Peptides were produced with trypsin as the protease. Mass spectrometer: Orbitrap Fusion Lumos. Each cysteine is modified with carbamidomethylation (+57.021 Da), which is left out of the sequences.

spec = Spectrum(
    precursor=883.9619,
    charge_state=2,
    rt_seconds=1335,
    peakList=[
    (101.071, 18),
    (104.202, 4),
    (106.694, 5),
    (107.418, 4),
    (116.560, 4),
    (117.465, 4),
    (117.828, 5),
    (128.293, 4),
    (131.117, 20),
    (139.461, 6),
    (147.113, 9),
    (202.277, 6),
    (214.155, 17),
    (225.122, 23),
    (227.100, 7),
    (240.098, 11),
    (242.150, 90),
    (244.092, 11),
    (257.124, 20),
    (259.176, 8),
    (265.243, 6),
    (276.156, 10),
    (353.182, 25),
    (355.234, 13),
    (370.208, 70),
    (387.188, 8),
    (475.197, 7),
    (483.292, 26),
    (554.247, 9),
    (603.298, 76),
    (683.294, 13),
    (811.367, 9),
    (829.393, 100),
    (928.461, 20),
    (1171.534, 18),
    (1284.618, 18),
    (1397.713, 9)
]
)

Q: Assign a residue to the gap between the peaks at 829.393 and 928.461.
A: For a gap of 99.068, the match is valine (V), with residue mass 99.068.

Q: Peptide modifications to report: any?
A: No, none to report.

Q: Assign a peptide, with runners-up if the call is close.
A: LQQLLNEVPEPTEEK
Conf.: near certain
Also possible: -

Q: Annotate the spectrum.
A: 147.113: y1+, 276.156: y2+, 603.298: y5+, 829.393: y7+, 928.461: y8+, 1397.713: y12+, 242.150: b2+, 370.208: b3+, 483.292: b4+, 387.188: y3-H2O+, 225.122: b2-NH3+, 353.182: b3-NH3+, 214.155: a2+, 227.100: int PE, 244.092: int NE, 257.124: int QQ, 355.234: int QLL, 554.247: int PEPTE, 101.071: Imm-Q

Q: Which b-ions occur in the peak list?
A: b2, b3 and b4.

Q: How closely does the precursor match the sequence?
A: The theoretical m/z is 883.9622, which gives an error of -0.3 ppm.

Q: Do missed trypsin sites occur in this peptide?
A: The peptide contains none.

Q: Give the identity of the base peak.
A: m/z 829.393 is assigned as y7+, that is, the last 7 residues (PEPTEEK), charge 1+.